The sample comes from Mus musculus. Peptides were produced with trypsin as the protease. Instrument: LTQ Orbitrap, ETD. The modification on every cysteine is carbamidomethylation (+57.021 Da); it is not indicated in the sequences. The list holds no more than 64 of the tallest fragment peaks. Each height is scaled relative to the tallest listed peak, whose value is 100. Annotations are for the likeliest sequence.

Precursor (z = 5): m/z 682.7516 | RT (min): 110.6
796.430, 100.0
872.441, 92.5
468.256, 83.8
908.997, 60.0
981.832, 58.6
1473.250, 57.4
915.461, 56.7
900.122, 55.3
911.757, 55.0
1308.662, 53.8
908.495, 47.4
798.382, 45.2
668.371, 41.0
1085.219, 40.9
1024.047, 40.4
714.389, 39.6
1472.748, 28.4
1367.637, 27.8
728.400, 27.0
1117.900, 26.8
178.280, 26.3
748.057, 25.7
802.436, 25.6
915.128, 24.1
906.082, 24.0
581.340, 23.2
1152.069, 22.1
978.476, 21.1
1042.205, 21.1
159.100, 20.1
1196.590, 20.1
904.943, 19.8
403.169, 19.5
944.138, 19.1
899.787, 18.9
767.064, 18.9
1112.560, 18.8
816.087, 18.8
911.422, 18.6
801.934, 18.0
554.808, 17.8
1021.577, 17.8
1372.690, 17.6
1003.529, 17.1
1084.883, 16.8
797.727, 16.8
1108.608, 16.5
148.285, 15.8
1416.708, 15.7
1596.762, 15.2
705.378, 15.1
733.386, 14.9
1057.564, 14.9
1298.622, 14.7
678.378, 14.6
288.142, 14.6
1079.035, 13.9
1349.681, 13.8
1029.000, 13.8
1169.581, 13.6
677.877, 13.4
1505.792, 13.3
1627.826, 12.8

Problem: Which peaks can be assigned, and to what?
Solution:
  159.100 z1+
  288.142 z2+
  403.169 z3+
  468.256 c4+
  554.808 c10++
  581.340 c5+
  668.371 c6+
  677.877 c12++
  678.378 c12++ M+1
  714.389 z6+
  728.400 c13++
  748.057 c20+++
  767.064 c21+++
  796.430 c7+
  798.382 z14++
  801.934 c14++
  802.436 c14++ M+1
  816.087 c22+++
  872.441 z23+++
  899.787 c24+++
  900.122 c24+++ M+1
  904.943 z16++
  908.495 c16++
  908.997 c16++ M+1
  915.128 z24+++
  915.461 z24+++ M+1
  944.138 z25+++
  978.476 z17++
  981.832 z26+++
  1003.529 c27+++
  1021.577 c9+
  1029.000 z18++
  1084.883 c29+++
  1085.219 c29+++ M+1
  1108.608 c10+
  1112.560 z9+
  1152.069 z20++
  1169.581 z10+
  1298.622 z11+
  1596.762 z14+H+

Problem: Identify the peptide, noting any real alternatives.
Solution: QPPQLSQKPSFVTFRGEPAEGFNHLVVDER, very strong

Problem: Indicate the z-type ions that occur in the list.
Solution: z1, z2, z3, z6, z9, z10, z11, z14, z16, z17, z18, z20, z23, z24, z25 and z26.

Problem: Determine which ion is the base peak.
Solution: The peak at m/z 796.430 comes from c7+, that is, the first 7 residues (QPPQLSQ), charge 1+.

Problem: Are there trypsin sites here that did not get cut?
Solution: 1 missed: after R15.